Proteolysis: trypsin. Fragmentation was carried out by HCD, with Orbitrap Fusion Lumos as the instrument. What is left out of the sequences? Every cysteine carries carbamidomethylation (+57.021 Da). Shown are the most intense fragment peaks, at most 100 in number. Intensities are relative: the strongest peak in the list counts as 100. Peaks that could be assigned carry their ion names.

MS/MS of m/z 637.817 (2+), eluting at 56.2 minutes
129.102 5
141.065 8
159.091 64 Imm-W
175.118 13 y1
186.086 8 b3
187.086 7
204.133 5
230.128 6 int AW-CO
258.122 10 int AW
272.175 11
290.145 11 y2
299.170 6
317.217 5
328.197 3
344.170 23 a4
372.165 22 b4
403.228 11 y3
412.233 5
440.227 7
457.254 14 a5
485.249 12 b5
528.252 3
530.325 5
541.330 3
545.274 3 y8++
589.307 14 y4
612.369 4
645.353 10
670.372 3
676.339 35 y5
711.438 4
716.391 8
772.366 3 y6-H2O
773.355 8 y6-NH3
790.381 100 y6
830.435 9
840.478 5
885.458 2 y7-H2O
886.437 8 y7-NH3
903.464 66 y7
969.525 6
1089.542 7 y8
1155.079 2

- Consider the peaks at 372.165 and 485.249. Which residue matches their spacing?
  Measured gap 113.084 versus residue mass 113.084: a match to leucine or isoleucine (L/I).

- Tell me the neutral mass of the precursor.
  By the relation M = (m/z − 1.00728) × 2, M is 1273.619 Da.

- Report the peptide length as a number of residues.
  11 residues long.

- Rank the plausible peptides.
  GGAWLNSWLDR
Certainty: 0.99

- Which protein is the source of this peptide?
  Probable M18 family aminopeptidase 2 (apeB, I7FLC6), residues 104 to 114.

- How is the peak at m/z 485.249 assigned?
  For m/z 485.249, the assignment is b5: the first 5 residues (GGAWL), charge 1+.

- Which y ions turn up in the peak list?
  y1, y2, y3, y4, y5, y6, y7 and y8.

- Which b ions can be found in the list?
  b3, b4 and b5.